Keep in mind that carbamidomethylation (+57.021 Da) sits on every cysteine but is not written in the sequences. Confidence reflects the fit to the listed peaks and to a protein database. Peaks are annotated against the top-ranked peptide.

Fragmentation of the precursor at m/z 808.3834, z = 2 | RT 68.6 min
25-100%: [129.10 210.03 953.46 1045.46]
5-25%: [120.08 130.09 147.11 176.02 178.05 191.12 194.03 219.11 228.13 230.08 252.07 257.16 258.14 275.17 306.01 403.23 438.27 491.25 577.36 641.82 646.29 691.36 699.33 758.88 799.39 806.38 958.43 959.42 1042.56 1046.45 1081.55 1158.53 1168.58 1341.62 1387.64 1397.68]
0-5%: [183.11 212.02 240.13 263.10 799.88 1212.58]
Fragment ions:
mz,ion
147.11,y(1)
275.17,y(2)
491.25,y(4)
691.36,y(6)
806.38,y(7)
953.46,y(8)
1081.55,y(9)
1168.58,y(10)
641.82,y(11)++
699.33,y(12)++
219.11,b(2)
129.10,y(1)-H2O
130.09,y(1)-NH3
257.16,y(2)-H2O
258.14,y(2)-NH3
646.29,b(6)-NH3
191.12,a(2)
799.88,prec-NH3++
120.08,imm. F
Peptide candidates:
1) AFDNSKFDTVSEQK [99%]
Chemical formula: C70H106N18O26
Calculated mass: 1614.7526 Da
Bond coverage: 10 of 13
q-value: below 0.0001
Measured neutral mass: 1614.752 Da
Stretches of unproven order: A1-F2, T9-V10, S11-E12

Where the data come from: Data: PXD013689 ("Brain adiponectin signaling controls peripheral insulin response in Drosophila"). The sample analysed here came from Drosophila melanogaster. Experimental condition: material: whole larvae lysate; extract: anti-Myc immunoprecipitation. Proteolysis was carried out with trypsin. The instrument used was Q Exactive.